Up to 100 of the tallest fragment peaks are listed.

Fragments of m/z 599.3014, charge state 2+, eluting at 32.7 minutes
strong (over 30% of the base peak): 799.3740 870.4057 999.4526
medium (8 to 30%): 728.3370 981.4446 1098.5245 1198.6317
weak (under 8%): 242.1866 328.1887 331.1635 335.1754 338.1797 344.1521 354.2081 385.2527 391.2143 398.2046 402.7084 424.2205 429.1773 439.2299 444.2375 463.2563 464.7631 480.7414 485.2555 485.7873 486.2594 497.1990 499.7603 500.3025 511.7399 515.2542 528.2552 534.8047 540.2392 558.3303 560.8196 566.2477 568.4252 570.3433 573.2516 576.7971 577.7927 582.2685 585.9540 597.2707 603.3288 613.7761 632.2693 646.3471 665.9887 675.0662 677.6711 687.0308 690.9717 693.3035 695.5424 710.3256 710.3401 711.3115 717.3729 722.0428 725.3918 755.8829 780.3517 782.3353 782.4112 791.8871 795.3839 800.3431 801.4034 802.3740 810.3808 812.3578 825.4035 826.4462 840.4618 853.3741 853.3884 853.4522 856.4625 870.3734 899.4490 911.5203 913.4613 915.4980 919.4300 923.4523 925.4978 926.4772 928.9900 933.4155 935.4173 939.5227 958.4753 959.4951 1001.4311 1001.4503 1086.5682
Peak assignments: b3 at 328.1887, y3 at 485.2555, y4-NH3 at 582.2685, y5-H2O at 710.3256, y5-NH3 at 711.3115, y5 at 728.3370, y6 at 799.3740, y7-NH3 at 853.3884, y7 at 870.4057, y8-H2O at 981.4446, y8 at 999.4526, y9 at 1098.5245
Match: VVEAAENYFR, probability 99%
Calculated mass: 1196.5826 Da
Explained intensity: 54%
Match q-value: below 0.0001
Observed mass: 1196.588 Da

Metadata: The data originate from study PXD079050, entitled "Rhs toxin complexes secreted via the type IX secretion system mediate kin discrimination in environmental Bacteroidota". Source species: Chryseobacterium nematophagum. The sample: material: culture supernatant (secreted proteins); time: overnight culture; extract: TCA precipitation. Proteins were proteolysed with trypsin. MS used: timsTOF HT.